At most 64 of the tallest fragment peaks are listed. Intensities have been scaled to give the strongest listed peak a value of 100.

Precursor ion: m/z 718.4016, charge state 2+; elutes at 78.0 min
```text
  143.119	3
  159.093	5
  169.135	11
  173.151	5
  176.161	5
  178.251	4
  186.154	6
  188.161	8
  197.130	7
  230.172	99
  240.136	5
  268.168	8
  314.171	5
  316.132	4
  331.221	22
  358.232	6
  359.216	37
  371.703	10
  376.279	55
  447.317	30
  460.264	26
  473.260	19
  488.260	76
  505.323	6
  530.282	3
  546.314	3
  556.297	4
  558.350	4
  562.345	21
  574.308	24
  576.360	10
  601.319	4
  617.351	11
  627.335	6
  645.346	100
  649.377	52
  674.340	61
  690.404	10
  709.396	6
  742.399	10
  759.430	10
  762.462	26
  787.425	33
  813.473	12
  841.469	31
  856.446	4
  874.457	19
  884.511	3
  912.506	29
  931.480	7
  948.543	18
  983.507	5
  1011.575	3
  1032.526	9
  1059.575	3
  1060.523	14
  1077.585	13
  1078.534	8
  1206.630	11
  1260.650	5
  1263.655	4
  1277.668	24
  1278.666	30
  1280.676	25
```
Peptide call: [TMT6plex]-EEWISGEK[TMT6plex] [almost certain]
Elemental formula: C59[13C]8H104N12[15N]2O20
Calculated monoisotopic mass: 1434.7760 Da
Bond coverage: 7 of 7
From protein: Uncharacterized protein (Dhaf_3347, B8G2L5)
Species: Desulfitobacterium hafniense
Observed mass: 1434.789 Da
Fragment annotation: 159.093 [immonium W], 230.172 [tag ion], 316.132 [int(EW)], 331.221 [a1+], 359.216 [b1+], 376.279 [y1+], 460.264 [a2+], 488.260 [b2+], 505.323 [y2+], 562.345 [y3+], 649.377 [y4+], 674.340 [b3+], 709.396 [prec-H2O++], 759.430 [a4+], 762.462 [y5+], 787.425 [b4+], 856.446 [b5-H2O+], 874.457 [b5+], 931.480 [b6+], 948.543 [y6+], 1032.526 [a7+], 1059.575 [y7-H2O+], 1060.523 [b7+], 1077.585 [y7+]

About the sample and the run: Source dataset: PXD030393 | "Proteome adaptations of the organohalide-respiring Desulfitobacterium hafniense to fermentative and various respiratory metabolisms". Species sampled: Desulfitobacterium hafniense DCB-2. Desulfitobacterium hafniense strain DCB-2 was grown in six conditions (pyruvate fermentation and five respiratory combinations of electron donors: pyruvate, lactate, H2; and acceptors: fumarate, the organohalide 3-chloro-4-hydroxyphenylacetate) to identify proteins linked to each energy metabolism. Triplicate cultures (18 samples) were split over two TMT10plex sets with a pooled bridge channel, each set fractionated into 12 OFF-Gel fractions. Sample conditions: strain: DCB-2; material: cells; extract: OFF-Gel peptide fraction; fraction: 01. The sample was digested using trypsin. Peptides were fragmented with HCD and the spectra were recorded on Orbitrap Fusion Lumos.